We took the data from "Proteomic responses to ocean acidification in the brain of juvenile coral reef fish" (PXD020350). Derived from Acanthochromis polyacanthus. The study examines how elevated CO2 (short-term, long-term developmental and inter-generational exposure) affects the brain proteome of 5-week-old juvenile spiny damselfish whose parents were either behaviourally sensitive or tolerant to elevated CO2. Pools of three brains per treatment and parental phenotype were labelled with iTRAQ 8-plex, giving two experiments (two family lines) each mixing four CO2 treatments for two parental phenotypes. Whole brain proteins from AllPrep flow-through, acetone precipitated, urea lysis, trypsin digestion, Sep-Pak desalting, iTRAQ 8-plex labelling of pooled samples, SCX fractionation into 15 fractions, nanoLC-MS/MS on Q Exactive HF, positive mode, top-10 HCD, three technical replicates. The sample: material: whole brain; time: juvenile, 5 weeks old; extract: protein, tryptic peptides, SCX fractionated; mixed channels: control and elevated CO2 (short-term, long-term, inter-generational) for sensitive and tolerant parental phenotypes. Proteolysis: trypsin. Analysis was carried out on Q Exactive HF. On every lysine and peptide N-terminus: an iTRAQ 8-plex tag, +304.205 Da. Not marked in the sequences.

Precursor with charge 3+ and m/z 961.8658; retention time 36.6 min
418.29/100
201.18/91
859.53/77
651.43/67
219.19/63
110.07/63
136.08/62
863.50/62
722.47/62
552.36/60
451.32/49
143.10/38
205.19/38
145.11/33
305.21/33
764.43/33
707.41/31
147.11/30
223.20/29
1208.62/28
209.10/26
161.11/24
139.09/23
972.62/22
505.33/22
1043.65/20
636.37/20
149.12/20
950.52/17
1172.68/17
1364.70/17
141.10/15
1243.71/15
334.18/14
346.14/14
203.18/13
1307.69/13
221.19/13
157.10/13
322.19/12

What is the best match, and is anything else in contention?
ISMAGVSSGNVGYLAEAIHAVTK - 99%

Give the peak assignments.
immonium H at 110.07; immonium Y at 136.08; int GV at 157.10; int HA at 209.10; whole tag at 305.21; int AIH at 322.19; int GYL at 334.18; int SSGN at 346.14; b1 at 418.29; y1 at 451.32; b2 at 505.33; y2 at 552.36; b3 at 636.37; y3 at 651.43; b4 at 707.41; y4 at 722.47; b5 at 764.43; y5 at 859.53; b6 at 863.50; b7 at 950.52; y6 at 972.62; y7 at 1043.65; y8 at 1172.68; b10 at 1208.62; y9 at 1243.71; b11 at 1307.69; b12 at 1364.70

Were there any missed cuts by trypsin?
Missed cleavages: none.